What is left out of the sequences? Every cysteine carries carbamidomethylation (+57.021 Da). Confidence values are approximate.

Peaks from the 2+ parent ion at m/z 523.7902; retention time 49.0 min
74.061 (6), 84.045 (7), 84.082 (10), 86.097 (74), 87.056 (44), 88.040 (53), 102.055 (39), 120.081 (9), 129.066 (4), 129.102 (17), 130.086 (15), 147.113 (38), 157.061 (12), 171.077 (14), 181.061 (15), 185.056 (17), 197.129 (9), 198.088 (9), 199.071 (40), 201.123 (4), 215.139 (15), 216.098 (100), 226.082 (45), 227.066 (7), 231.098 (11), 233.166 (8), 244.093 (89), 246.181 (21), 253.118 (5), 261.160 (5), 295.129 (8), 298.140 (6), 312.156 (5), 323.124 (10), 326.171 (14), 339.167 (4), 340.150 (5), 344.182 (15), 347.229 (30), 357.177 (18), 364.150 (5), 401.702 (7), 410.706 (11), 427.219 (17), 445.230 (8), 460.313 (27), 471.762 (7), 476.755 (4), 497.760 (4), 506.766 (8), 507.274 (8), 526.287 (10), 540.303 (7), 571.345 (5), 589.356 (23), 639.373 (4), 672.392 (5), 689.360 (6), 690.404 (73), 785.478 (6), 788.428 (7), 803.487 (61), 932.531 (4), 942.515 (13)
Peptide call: NELTELTVK - 99%
Mods: none
Bond coverage: 8 of 8
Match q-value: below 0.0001
Organism: Paracoccus denitrificans
Neutral mass: 1045.566 Da
Peak assignments: 74.06 -> imm T, 84.05 -> imm E-H2O, 84.08 -> imm K-NH3, 86.10 -> imm L/I, 87.06 -> a1, 102.06 -> imm E, 129.10 -> y1-H2O, 130.09 -> y1-NH3, 147.11 -> y1, 197.13 -> internal-LT-H2O, 201.12 -> internal-TV, 215.14 -> internal-LT, 216.10 -> a2, 226.08 -> b2-H2O, 227.07 -> b2-NH3, 231.10 -> internal-TE, 244.09 -> b2, 246.18 -> y2, 326.17 -> internal-ELT-H2O, 339.17 -> b3-H2O, 340.15 -> b3-NH3, 344.18 -> internal-ELT, 347.23 -> y3, 357.18 -> b3, 445.23 -> internal-TELT, 460.31 -> y4, 571.35 -> y5-H2O, 589.36 -> y5, 672.39 -> y6-H2O, 690.40 -> y6, 785.48 -> y7-H2O, 803.49 -> y7, 932.53 -> y8

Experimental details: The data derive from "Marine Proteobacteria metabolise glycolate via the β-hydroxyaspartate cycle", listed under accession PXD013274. Sampled organism(s): Paracoccus denitrificans PD1222. Experimental condition: strain: PD1222; material: cells; time: mid-exponential phase; extract: SDS lysate, tryptic peptides (SP3). For digestion, trypsin was used. Tandem mass spectra were obtained on Q Exactive.